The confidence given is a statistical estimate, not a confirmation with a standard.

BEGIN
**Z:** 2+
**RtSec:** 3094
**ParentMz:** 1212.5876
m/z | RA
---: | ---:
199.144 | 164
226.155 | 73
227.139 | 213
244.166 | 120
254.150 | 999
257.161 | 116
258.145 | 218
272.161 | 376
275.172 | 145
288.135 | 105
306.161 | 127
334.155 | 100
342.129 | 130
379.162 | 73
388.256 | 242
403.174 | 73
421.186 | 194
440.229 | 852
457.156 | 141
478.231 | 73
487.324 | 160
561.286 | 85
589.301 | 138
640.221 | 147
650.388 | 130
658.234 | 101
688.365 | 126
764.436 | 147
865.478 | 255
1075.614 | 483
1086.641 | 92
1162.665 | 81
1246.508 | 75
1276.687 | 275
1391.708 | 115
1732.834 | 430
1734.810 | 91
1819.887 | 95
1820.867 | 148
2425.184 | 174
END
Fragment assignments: y2 275.172; y3 388.256; y4 487.324; y5 650.388; y6 764.436; y7 865.478; y9 1075.614; y12 1276.687; y13 1391.708; y16 1732.834; y17 1819.887; b2 272.161; y2-H2O 257.161; y2-NH3 258.145; b2-H2O 254.150; b3-H2O 440.229; a2 244.166; int(TW) 288.135; int(WF-CO) 306.161; int(WF) 334.155; int(PED) 342.129; int(TNY) 379.162; int(WFS-H2O) 403.174; int(WFS) 421.186; int(PEDD) 457.156; int(TNYV) 478.231; int(PITNY) 589.301; int(PITNYV) 688.365
Suggested sequence: (+57.02)-LTWFSPEDDGGSPITNYVIQK
How sure: more likely than not, 70%

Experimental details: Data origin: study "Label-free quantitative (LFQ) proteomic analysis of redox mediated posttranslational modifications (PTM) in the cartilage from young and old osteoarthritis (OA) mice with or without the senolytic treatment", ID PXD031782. Species: Mus musculus. The study asks whether intra-articular senolytic treatment (UBX0101, a p53/MDM2 interaction inhibitor) changes oxidative post-translational modifications (advanced glycation and lipoxidation end products) and protein abundance in knee joint cartilage of young and aged mice with surgically induced osteoarthritis. Young (10 week) and aged (19 month) male mice received anterior cruciate ligament transection and then vehicle or UBX0101 injections, and cartilage proteins were analysed by label-free proteomics. Conditions of this sample: strain: C57BL/6; material: knee joint cartilage; health: osteoarthritis (anterior cruciate ligament transection). Digest: trypsin. Data were collected on Q Exactive HF.